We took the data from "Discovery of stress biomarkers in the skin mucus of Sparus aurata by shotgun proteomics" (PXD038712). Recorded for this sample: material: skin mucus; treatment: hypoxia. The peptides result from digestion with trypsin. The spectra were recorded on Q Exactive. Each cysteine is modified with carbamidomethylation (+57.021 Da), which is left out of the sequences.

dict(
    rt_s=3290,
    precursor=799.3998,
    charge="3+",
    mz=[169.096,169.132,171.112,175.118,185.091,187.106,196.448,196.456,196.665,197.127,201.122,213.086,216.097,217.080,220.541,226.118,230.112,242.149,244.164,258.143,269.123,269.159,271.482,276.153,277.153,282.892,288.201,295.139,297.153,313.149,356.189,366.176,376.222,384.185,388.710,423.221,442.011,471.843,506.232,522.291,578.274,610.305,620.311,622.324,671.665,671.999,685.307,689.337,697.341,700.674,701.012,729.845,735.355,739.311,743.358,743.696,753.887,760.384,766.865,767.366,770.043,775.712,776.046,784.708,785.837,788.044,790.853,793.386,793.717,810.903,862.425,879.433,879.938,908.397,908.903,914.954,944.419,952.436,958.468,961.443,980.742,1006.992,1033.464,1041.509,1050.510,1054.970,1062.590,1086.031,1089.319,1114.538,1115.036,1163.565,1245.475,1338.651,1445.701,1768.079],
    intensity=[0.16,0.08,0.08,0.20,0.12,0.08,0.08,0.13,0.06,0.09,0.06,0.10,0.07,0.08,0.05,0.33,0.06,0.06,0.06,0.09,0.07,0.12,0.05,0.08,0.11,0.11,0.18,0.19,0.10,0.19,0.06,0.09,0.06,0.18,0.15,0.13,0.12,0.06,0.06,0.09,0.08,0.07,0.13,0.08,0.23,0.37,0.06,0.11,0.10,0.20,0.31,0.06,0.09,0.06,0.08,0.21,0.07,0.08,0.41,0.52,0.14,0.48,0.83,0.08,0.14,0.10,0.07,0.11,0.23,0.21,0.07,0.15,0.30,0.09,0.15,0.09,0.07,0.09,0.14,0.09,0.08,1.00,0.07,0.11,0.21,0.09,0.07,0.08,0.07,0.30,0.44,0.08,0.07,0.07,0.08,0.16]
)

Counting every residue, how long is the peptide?
Length: 24 residues.

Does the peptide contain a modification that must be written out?
No modifications to list.

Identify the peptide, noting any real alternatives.
APGASPSAHNISSAAVSDRPNFSR
Estimated confidence: very likely, 90%

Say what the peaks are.
169.10 [b2]; 175.12 [y1]; 216.10 [internal-GAS]; 226.12 [b3]; 230.11 [internal-SAA]; 242.15 [internal-AAV]; 258.14 [internal-AVS]; 269.16 [a4]; 297.15 [b4]; 313.15 [internal-PGAS]; 356.19 [a5]; 366.18 [b5-18]; 384.19 [b5]; 388.71 [y6^2]; 506.23 [y4-17]; 610.31 [y11^2]; 620.31 [y5]; 697.34 [y13^2]; 743.36 [y22^3]; 753.89 [y14^2]; 775.71 [y23^3]; 776.05 [y23^3+i]; 793.39 [parent-18^3]; 793.72 [parent-17^3]; 810.90 [y15^2]; 879.43 [y16^2]; 879.94 [y16^2+i]; 914.95 [y17^2]; 958.47 [y18^2]; 961.44 [y8-17]; 1006.99 [y19^2]; 1041.51 [y20-18^2]; 1050.51 [y20^2]; 1086.03 [y21^2]; 1114.54 [y22^2]; 1115.04 [y22^2+i]